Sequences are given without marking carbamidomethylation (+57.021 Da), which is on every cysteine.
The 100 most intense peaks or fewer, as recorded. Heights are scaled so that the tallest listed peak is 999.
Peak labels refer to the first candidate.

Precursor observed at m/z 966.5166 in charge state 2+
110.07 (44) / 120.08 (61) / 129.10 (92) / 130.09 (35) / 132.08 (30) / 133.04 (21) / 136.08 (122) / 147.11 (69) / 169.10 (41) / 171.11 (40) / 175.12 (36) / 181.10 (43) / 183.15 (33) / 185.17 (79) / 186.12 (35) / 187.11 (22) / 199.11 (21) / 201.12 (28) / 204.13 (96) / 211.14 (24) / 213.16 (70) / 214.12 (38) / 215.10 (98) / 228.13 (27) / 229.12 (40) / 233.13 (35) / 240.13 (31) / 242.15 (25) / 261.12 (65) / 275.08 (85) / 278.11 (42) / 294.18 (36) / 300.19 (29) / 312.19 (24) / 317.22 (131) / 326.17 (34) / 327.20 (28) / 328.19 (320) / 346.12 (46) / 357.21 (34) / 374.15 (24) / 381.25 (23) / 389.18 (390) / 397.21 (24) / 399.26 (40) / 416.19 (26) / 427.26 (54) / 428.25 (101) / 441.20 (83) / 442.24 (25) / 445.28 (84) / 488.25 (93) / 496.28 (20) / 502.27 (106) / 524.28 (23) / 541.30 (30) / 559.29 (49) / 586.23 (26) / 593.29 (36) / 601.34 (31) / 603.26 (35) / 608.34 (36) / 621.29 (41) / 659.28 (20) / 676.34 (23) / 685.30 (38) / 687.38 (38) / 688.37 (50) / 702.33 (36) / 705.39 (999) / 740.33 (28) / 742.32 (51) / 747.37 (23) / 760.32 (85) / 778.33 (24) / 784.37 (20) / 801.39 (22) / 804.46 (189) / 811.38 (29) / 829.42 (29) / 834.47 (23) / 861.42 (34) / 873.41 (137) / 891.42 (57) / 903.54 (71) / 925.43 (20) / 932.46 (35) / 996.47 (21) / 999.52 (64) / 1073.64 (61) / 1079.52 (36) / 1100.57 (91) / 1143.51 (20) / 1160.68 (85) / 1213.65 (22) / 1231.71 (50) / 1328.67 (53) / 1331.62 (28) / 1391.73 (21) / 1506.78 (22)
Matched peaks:
147.11  y1+ +K
204.13  y2+ +G
317.22  y3+ +L
445.28  y4+ +Q
608.34  y5+ +Y
705.39  y6+ +P
804.46  y7+ +V
903.54  y8+ +V
1073.64  y10+ +GL
1160.68  y11+ +S
1231.71  y12+ +A
1391.73  y13+ +C
215.10  b2+ +VD
328.19  b3+ +L
427.26  b4+ +V
541.30  b5+ +N
129.10  y1-H2O+
130.09  y1-NH3+
186.12  y2-H2O+
428.25  y4-NH3+
688.37  y6-NH3+
524.28  b5-NH3+
187.11  a2+
300.19  a3+
399.26  a4+
171.11  internal-GL
185.17  internal-LV-CO
201.12  internal-DL-CO
213.16  internal-LV
214.12  internal-VN
229.12  internal-DL
233.13  internal-PY-CO
242.15  internal-QL
261.12  internal-PY
275.08  internal-NC
327.20  internal-LVN
346.12  internal-NCA
357.21  internal-SGLV
374.15  internal-VNC
389.18  internal-PYQ
488.25  internal-VPYQ
502.27  internal-PYQL
559.29  internal-PYQLG
133.04  imm C(cam)
136.08  imm Y
Putative peptide: VDLVNCASGLVVPYQLGK, probability 99%
Molecular formula: C86H142N22O26S | Precursor mass error: +0.0 ppm | Matched intensity: 68% | Observed mass: 1931.019 Da | Residues the ladder does not order: V1-D2, G9-L10

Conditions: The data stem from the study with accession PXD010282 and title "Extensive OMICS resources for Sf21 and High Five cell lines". Organisms in this study: Spodoptera frugiperda and Trichoplusia ni. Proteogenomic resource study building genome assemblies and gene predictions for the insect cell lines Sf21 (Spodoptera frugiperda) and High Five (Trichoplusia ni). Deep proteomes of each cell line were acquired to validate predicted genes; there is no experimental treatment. Sample conditions: strain: Sf21; material: cells; extract: tryptic peptides, high pH reversed-phase prefractionated; method: MaxQuant Andromeda peak list, HCD FTMS. The protease used was trypsin. Peaks come from MaxQuant's processed lists, in which most multiply charged fragments are given as 1+.